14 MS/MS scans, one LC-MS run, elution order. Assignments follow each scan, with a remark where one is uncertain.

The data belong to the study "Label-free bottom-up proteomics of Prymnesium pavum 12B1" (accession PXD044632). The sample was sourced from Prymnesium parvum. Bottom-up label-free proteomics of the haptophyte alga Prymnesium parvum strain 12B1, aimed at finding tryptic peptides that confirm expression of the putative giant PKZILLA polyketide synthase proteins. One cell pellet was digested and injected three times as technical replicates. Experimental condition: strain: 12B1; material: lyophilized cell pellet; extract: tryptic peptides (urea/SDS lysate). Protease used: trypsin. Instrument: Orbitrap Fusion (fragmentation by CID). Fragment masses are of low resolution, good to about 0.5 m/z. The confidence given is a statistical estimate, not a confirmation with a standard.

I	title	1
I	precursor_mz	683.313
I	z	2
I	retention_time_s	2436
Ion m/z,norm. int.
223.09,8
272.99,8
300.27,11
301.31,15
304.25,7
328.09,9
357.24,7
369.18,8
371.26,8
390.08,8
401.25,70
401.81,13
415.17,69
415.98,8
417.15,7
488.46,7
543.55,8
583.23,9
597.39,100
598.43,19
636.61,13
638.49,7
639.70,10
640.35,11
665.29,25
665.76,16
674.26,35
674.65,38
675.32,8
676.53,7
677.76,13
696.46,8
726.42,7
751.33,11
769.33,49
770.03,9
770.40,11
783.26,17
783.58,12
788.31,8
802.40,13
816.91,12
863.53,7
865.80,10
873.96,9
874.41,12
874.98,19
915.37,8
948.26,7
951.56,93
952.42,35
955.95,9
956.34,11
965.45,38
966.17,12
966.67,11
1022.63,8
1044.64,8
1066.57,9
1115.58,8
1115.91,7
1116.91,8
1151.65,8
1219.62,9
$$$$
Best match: SPDDPAGEPVPER
Posterior probability: 99%
Elemental formula: C57H88N16O23; Bonds covered: 7 of 12; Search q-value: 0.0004; Residues the ladder does not order: S1-D3, P5-A6, P9-V10, E12-R13
What each peak is: 300.27 b3, 304.25 y2, 401.25 y3, 415.17 b4, 415.98 b4 iso1, 583.23 b6, 597.39 y5, 598.43 y5 iso1, 640.35 b7, 674.65 precursor-H2O²⁺, 726.42 y6, 751.33 b8-H2O, 769.33 b8, 951.56 y9, 952.42 y9 iso1, 965.45 b10, 1044.64 b11-H2O, 1066.57 y10

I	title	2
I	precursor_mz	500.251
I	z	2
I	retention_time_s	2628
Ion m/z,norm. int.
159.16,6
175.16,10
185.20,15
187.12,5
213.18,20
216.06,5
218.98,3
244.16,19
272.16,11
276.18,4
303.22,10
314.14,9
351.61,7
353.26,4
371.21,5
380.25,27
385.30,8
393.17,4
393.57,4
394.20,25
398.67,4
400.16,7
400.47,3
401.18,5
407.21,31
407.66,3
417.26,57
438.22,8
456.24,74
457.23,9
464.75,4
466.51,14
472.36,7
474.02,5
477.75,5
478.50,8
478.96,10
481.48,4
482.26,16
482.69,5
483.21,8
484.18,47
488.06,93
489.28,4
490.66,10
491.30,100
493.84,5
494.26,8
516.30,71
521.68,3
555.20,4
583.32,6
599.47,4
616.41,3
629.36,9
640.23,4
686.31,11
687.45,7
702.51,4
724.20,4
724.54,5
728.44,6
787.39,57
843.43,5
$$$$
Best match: [Gln->pyro-Glu]-QEGWVNKR
Posterior probability: 99%
Elemental formula: C44H66N14O13; Bonds covered: 6 of 7; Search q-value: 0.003; Residues the ladder does not order: Q1-E2
What each peak is: 159.16 immonium W, 175.16 y1, 213.18 a2, 303.22 y2, 380.25 y6²⁺, 417.26 y3, 484.18 b4, 491.30 precursor-H2O²⁺, 516.30 y4, 583.32 b5, 702.51 y5

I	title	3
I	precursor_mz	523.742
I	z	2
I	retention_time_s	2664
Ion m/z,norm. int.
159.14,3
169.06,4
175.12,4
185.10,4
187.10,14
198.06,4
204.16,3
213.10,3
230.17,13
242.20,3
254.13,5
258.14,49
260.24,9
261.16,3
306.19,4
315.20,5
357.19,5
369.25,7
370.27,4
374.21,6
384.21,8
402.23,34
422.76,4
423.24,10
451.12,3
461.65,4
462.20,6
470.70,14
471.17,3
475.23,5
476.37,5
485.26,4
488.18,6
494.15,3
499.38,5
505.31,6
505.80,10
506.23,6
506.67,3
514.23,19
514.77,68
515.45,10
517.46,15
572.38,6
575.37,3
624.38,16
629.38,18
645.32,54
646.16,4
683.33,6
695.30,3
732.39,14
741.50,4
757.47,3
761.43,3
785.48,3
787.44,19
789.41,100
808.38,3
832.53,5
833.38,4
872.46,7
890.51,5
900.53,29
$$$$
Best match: AWGSPNGAMR
Posterior probability: 99%
Elemental formula: C44H67N15O13S; Bonds covered: 6 of 9; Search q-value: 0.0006; Residues the ladder does not order: A1-W2, N6-A8
What each peak is: 159.14 immonium W, 175.12 y1, 230.17 a2, 258.14 b2, 306.19 y2, 315.20 b3, 374.21 a4, 384.21 b4-H2O, 402.23 b4, 499.38 b5, 514.77 precursor-H2O²⁺, 645.32 y6, 646.16 y6 iso1, 732.39 y7, 741.50 b8, 789.41 y8, 872.46 b9

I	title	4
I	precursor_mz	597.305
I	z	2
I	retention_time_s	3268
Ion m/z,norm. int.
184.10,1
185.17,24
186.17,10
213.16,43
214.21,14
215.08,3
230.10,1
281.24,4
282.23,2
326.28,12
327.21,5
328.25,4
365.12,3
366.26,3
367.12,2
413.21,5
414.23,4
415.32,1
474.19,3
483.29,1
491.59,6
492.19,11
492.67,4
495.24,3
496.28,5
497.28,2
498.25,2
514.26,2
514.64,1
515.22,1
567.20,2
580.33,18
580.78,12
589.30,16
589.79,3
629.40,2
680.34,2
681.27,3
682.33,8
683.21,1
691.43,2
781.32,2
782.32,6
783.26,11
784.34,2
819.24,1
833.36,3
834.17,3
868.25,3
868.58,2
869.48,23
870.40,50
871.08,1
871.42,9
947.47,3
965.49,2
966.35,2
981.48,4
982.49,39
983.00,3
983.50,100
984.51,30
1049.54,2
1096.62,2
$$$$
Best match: VIISTDAESMK
Posterior probability: 99%
Elemental formula: C50H88N12O19S; Bonds covered: 5 of 10; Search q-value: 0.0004; Residues the ladder does not order: V1-I2, T5-D6, A7-E8, S9-K11
What each peak is: 185.17 a2, 213.16 b2, 326.28 b3, 365.12 y3, 413.21 b4, 496.28 b5-H2O, 629.40 b6, 682.33 b7-H2O, 683.21 b7-H2O iso1, 781.32 y7, 868.25 y8, 981.48 y9

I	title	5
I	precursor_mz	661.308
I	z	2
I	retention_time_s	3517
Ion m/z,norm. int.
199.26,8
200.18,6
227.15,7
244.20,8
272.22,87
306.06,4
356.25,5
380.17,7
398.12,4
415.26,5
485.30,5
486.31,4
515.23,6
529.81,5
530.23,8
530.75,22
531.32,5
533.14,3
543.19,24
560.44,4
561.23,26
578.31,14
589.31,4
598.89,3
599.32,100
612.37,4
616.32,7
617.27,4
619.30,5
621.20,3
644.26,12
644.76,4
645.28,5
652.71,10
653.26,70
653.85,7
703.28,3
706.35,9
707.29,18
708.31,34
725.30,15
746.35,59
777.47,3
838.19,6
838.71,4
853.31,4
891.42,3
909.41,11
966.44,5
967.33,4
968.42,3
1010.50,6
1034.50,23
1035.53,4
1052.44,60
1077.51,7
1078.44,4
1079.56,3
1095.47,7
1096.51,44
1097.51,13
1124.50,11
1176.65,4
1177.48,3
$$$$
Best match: LIEEMSEEDVK
Posterior probability: 90%
Elemental formula: C55H92N12O23S; Bonds covered: 5 of 10; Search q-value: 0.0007; Residues the ladder does not order: E7-K11
What each peak is: 199.26 a2, 227.15 b2, 356.25 b3, 485.30 b4, 616.32 b5, 617.27 b5 iso1, 619.30 y5, 653.26 precursor-NH3²⁺, 703.28 b6, 706.35 y6, 966.44 y8, 1077.51 y9-H2O, 1095.47 y9

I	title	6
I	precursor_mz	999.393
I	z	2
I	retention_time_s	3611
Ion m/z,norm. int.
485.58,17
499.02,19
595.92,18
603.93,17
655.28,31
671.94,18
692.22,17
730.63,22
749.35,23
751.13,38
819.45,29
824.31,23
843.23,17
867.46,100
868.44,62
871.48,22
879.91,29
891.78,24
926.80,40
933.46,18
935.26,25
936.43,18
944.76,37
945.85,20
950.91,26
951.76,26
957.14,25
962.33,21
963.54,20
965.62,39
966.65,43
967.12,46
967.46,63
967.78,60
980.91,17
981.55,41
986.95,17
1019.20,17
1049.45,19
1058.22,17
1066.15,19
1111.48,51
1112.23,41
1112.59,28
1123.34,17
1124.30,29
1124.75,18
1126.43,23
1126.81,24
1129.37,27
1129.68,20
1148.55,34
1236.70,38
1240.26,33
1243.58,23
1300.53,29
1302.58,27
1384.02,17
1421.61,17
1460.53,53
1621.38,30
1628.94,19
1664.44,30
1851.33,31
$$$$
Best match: M[Oxidation]SVGFC[Carbamidomethyl]GNSTC[Carbamidomethyl]M[Oxidation]QEVMK
Posterior probability: 70%
Lower-ranked matches: M[Oxidation]SVGFC[Carbamidomethyl]GNSTC[Carbamidomethyl]MQEVM[Oxidation]K, probability 20%
What each peak is (top candidate): 730.63 y12²⁺, 1129.37 y9, 1243.58 y10, 1300.53 y11, 1460.53 y12, 1621.38 b14, 1664.44 y14, 1851.33 b16

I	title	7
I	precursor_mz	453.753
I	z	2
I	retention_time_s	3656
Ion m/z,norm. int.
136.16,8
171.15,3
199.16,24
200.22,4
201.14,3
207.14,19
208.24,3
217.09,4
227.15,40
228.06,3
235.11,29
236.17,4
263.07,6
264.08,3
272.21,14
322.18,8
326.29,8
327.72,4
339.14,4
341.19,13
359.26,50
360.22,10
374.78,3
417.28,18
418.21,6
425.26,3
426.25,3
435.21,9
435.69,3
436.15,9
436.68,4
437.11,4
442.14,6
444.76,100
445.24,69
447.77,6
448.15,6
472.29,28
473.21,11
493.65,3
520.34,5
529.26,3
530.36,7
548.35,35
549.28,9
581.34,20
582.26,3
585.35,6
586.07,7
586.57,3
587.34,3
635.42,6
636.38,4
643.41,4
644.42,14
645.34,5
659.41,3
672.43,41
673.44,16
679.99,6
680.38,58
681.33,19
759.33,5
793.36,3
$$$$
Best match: AYSLLSPR
Posterior probability: 99%
Elemental formula: C41H67N11O12; Bonds covered: 5 of 7; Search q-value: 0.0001; Residues the ladder does not order: A1-Y2, P7-R8
What each peak is: 136.16 immonium Y, 207.14 a2, 217.09 b2-H2O, 235.11 b2, 272.21 y2, 322.18 b3, 341.19 y3-H2O, 359.26 y3, 360.22 y3 iso1, 417.28 b4-H2O, 418.21 b4-H2O iso1, 435.21 b4, 444.76 precursor-H2O²⁺, 472.29 y4, 473.21 y4 iso1, 520.34 a5, 530.36 b5-H2O, 548.35 b5, 549.28 b5 iso1, 585.35 y5, 635.42 b6, 672.43 y6, 673.44 y6 iso1

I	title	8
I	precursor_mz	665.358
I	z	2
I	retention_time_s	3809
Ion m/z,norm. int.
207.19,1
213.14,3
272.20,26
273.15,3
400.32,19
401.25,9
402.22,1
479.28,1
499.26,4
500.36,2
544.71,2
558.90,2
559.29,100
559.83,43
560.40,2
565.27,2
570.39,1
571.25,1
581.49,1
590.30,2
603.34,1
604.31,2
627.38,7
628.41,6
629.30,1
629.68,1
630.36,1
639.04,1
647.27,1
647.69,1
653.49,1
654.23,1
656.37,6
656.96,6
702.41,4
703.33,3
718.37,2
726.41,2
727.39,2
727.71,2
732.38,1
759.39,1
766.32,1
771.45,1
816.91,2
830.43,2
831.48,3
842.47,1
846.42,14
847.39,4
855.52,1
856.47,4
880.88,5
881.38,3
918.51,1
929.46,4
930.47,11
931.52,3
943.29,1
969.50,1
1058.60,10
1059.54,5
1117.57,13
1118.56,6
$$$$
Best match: IVPGQYIATDPR
Posterior probability: 90%
Elemental formula: C60H96N16O18; Bonds covered: 3 of 11; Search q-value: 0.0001; Residues the ladder does not order: I1-V2, P3-I7, A8-D10, P11-R12
What each peak is: 213.14 b2, 272.20 y2, 559.29 y5, 656.37 precursor-H2O²⁺, 1058.60 b10, 1059.54 b10 iso1, 1117.57 y10, 1118.56 y10 iso1

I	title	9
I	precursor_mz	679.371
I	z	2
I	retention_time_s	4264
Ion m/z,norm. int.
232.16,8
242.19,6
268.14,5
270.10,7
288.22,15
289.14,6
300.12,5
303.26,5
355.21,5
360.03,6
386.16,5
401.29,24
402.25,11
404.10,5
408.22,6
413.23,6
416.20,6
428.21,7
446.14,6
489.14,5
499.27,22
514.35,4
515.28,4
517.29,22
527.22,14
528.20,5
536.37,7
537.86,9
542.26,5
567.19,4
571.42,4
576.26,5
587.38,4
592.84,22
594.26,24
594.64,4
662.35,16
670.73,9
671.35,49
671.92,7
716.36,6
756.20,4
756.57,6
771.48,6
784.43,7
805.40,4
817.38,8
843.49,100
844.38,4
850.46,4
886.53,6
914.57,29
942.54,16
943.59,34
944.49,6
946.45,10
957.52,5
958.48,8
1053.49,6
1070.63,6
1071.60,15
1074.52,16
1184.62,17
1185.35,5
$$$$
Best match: SSLQGDQQLLIR
Posterior probability: 99%
Elemental formula: C57H100N18O20; Bonds covered: 5 of 11; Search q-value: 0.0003; Residues the ladder does not order: L3-Q4, G5-Q7, L10-R12
What each peak is: 288.22 y2 or b3, 401.29 y3, 416.20 b4, 514.35 y4, 592.84 y10²⁺, 671.35 precursor-NH3²⁺, 716.36 b7, 942.54 y8, 957.52 b9

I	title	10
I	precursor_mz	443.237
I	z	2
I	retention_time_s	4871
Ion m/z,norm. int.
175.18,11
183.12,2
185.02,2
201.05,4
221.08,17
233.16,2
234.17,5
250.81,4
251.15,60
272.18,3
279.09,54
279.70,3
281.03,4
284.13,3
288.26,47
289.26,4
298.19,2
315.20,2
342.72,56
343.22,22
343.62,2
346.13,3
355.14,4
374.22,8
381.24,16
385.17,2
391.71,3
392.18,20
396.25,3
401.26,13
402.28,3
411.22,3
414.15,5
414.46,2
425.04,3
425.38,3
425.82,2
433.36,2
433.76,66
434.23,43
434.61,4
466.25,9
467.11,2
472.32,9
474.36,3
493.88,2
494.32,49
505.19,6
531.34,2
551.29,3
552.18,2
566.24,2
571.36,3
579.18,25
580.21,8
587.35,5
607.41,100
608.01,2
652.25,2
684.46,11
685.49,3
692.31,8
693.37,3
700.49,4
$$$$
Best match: DYILFSK
Posterior probability: 95%
Elemental formula: C43H64N8O12; Bonds covered: 4 of 6; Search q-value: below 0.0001; Residues the ladder does not order: D1-Y2, S6-K7
What each peak is: 234.17 y2, 251.15 a2, 279.09 b2, 374.22 b3-H2O, 381.24 y3, 392.18 b3, 433.76 precursor-H2O²⁺, 494.32 y4, 505.19 b4, 607.41 y5

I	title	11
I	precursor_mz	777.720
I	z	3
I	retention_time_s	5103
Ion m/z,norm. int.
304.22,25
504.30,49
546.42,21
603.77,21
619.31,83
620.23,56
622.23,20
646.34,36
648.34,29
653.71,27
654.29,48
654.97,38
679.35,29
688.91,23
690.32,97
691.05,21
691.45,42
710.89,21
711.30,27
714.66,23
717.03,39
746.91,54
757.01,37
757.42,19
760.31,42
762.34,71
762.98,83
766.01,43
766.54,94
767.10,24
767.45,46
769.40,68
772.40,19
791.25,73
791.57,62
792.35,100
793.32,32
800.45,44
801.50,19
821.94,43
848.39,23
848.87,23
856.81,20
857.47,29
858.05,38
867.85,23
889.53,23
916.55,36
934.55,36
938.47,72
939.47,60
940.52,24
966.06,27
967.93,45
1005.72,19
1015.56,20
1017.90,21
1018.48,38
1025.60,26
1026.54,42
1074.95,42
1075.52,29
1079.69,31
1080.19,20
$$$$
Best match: AIAAHLAQLNSDTSFTADSIER
Posterior probability: 99%
Elemental formula: C99H159N29O36; Bonds covered: 11 of 21; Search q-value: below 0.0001; Residues the ladder does not order: A1-H5, L6-A7, Q8-L9, N10-D12, S19-I20, E21-R22
What each peak is: 304.22 y2, 504.30 y4, 603.77 b12²⁺, 619.31 y5, 648.34 b7, 654.29 b13²⁺, 690.32 y6, 791.25 y7, 848.39 b17-NH3²⁺ or b17-H2O²⁺, 856.81 b17²⁺, 889.53 b9, 934.55 y17²⁺, 938.47 y8, 1005.72 b20-H2O²⁺, 1025.60 y9

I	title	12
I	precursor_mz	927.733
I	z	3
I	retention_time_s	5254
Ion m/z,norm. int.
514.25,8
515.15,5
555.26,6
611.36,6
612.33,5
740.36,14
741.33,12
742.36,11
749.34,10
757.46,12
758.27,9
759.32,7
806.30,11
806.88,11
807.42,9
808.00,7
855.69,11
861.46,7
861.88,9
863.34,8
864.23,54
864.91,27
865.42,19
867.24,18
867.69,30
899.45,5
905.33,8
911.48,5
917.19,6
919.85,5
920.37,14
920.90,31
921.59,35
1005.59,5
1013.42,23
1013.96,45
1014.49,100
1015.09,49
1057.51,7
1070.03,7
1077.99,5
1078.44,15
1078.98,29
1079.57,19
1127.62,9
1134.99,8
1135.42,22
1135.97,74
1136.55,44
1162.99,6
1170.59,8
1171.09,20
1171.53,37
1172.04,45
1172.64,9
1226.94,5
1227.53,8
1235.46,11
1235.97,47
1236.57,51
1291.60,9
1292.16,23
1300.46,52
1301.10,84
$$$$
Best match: ALEEANEWLDDNQEAEKEDFEEK
Posterior probability: 90%
Elemental formula: C118H173N29O49; Bonds covered: 6 of 22; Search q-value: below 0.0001; Residues the ladder does not order: A1-A5, N6-E7, D11-A15, E16-K23
What each peak is: 514.25 b5, 611.36 b6-NH3, 757.46 b7, 806.30 y13²⁺, 863.34 y14²⁺, 864.91 b15²⁺, 919.85 y15²⁺, 1013.42 y16²⁺, 1171.53 b10, 1235.46 y10-H2O

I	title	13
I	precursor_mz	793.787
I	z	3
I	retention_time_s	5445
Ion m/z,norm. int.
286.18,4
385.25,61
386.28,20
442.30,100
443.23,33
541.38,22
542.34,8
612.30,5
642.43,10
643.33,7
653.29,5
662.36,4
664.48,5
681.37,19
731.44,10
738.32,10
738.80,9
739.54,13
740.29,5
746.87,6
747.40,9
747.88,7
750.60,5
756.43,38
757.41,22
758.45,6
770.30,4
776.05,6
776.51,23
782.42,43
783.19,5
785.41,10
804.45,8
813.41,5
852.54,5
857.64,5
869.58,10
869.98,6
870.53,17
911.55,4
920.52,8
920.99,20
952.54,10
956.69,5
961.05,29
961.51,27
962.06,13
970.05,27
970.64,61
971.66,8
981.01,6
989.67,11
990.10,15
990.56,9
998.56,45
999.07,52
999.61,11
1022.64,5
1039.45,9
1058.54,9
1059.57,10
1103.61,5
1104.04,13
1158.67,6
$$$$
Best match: ALTPGVKPLTTAATSTLNTVGPIR
Posterior probability: 99%
Elemental formula: C105H183N29O33; Bonds covered: 10 of 23; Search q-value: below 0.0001; Residues the ladder does not order: A1-T3, G5-V6, K7-A13, T14-T16, P22-R24
What each peak is: 286.18 b3, 385.25 y3, 386.28 y3 iso1, 442.30 y4, 443.23 y4 iso1, 541.38 y5, 542.34 y5 iso1, 642.43 y6, 756.43 y7, 757.41 y7 iso1, 852.54 y8-NH3, 869.58 y8, 920.99 y18²⁺, 952.54 y9-H2O, 970.05 b20²⁺, 970.64 y9 or y19²⁺, 998.56 b21²⁺, 999.07 y20²⁺, 1158.67 y11

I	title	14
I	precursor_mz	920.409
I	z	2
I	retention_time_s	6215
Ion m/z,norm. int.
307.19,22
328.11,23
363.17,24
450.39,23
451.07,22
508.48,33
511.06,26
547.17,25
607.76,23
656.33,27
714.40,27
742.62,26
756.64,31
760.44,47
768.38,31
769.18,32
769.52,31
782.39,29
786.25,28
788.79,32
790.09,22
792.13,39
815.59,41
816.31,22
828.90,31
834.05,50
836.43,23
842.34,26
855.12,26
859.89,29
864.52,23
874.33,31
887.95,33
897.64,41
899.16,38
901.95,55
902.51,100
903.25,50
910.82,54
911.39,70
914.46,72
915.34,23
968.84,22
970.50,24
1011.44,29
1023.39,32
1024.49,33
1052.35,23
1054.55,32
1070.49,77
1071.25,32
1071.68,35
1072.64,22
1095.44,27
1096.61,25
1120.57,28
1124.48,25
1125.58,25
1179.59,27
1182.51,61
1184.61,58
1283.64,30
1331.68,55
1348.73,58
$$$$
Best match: FFFDTGDSYGTGALEGR
Posterior probability: 90%
Elemental formula: C83H114N20O28; Bonds covered: 4 of 16; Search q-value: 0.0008; Residues the ladder does not order: F1-D4, D7-Y9, G10-R17
What each peak is: 760.44 y8, 911.39 precursor-H2O²⁺, 1125.58 y11, 1182.51 y12, 1283.64 y13